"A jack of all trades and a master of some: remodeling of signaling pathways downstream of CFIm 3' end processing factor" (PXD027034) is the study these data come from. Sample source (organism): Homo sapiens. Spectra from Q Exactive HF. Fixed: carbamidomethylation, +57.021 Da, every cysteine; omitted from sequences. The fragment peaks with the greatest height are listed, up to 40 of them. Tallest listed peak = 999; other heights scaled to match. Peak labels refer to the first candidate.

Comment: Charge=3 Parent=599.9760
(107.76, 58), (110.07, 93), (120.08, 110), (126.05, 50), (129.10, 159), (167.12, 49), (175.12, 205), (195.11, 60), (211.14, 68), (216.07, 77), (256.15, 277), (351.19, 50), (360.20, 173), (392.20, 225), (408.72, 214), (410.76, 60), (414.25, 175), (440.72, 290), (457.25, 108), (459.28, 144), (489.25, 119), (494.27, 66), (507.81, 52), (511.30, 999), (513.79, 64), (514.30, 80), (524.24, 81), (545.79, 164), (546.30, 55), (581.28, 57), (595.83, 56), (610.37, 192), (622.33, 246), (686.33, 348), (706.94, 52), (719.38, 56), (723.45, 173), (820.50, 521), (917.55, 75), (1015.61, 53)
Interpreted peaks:
167.12  internal-PP-28
175.12  y1
195.11  internal-PP
211.14  internal-PL
256.15  y5^2
392.20  b6-98^2
410.76  y8^2
414.25  y4
440.72  b7-98^2
459.28  y9^2
489.25  b8-98^2
494.27  y5-17
507.81  y10^2
511.30  y5
545.79  b9-98^2
546.30  b9-98^2+i
610.37  y6
686.33  b5-98
723.45  y7
820.50  y8
917.55  y9
Ranking: {"[Acetyl]-M[Oxidation]RKET[Phospho]PPPLVPPAAR": "confident, 99%"}
Molecular formula: C76H129N22O24PS | Monoisotopic mass: 1796.9008 Da | Error: +3.0 ppm | Matched intensity: 70% | Cleavages seen: 8 of 14 | Protein match: Methylosome protein WDR77 (WDR77, Q9BQA1) | Species: Homo sapiens | Precursor neutral mass: 1796.906 Da | Order not shown by the fragments: M1-T5, P12-A14